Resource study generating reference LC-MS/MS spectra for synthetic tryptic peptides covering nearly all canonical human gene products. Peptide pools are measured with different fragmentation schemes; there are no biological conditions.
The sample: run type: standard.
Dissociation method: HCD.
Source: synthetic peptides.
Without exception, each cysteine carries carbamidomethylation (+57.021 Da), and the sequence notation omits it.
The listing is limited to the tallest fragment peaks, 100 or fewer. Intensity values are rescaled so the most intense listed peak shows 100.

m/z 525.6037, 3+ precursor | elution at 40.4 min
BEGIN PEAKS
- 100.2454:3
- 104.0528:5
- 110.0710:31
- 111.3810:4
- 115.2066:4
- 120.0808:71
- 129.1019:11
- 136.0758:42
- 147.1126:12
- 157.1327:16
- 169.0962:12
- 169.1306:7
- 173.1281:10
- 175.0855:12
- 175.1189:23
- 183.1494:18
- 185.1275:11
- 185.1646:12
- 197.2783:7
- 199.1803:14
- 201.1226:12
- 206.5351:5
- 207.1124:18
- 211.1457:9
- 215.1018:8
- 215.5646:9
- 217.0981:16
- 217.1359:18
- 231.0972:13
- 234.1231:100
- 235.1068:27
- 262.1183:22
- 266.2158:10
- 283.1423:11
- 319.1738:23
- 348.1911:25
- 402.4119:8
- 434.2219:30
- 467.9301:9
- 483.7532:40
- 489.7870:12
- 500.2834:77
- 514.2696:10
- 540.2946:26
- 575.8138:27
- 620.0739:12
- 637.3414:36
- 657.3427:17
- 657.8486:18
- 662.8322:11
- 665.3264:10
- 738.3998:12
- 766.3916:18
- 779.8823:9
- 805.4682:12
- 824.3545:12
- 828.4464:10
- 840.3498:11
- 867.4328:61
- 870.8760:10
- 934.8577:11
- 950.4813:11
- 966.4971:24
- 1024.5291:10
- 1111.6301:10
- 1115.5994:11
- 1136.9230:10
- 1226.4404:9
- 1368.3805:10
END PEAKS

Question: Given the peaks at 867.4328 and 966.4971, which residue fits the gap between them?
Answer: Measured gap 99.0643 versus residue mass 99.0684: a match to valine (V).

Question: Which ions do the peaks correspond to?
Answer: y1 +R at 175.1189, y4 +PLD at 500.2834, y5 +H at 637.3414, y5^2 at 319.1738, y7 +TE at 867.4328, y7^2 at 434.2219, y8 +V at 966.4971, y8^2 at 483.7532, y9^2 +L at 540.2946, y10^2 +A at 575.8138, y11^2 +Y at 657.3427, b2 +NF at 262.1183, a2 at 234.1231, internal AL-CO at 157.1327, internal VT-CO at 173.1281, internal PL-CO at 183.1494, internal AL at 185.1275, internal VT at 201.1226, internal YA-CO at 207.1124, internal PL at 211.1457, internal TE at 231.0972, internal YA at 235.1068, internal YAL at 348.1911, imm(H) at 110.0710, imm(F) at 120.0808, imm(Y) at 136.0758, y11^2 13C at 657.8486

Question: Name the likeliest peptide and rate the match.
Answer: NFYALVTEHPLDR
Est. probability: 0.99

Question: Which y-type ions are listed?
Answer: y1, y4, y5, y7, y8, y9, y10 and y11.